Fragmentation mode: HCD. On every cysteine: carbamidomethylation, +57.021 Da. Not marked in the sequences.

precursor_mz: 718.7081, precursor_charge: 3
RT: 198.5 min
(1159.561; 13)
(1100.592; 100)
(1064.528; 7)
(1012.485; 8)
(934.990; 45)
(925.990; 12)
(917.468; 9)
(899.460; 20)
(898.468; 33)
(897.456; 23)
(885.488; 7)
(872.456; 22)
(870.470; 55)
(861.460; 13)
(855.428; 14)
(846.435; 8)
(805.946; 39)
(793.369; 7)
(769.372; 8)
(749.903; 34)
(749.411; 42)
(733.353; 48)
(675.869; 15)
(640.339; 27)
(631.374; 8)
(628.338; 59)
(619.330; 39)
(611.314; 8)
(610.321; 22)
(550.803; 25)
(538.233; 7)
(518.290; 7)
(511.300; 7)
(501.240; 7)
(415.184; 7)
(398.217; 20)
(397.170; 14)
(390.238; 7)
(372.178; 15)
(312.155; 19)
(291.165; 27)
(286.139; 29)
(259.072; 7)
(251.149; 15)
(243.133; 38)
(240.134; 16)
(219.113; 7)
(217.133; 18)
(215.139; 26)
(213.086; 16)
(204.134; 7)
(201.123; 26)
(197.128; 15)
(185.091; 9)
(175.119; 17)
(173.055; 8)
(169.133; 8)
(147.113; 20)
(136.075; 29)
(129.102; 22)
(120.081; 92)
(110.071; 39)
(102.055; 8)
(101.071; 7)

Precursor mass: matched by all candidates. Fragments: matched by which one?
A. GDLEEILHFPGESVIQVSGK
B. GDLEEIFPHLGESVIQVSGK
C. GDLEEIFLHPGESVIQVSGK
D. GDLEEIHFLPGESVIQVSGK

Candidate C, GDLEEIFLHPGESVIQVSGK. Totals of matched b and y ions: 15 for A, 14 for B, 18 for C and 15 for D.

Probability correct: 99%
Ion assignments: 101.071: immonium Q, 102.055: immonium E, 110.071: immonium H, 120.081: immonium F, 129.102: y(1)-H2O, 147.113: y(1), 173.055: b(2), 204.134: y(2), 215.139: internal-LE-CO, 243.133: internal-LE, 251.149: internal-LH, 286.139: b(3), 291.165: y(3), 372.178: internal-LEE, 390.238: y(4), 397.170: b(4)-H2O, 398.217: internal-FLH, 415.184: b(4), 511.300: internal-IFLH, 518.290: y(5), 550.803: y(11)++, 610.321: y(12)-H2O++, 619.330: y(12)++, 631.374: y(6), 675.869: y(13)++, 749.411: y(14)++, 805.946: y(15)++, 861.460: y(16)-H2O++, 870.470: y(16)++, 899.460: b(8)-H2O, 917.468: b(8), 925.990: y(17)-H2O++, 934.990: y(17)++, 1100.592: y(11)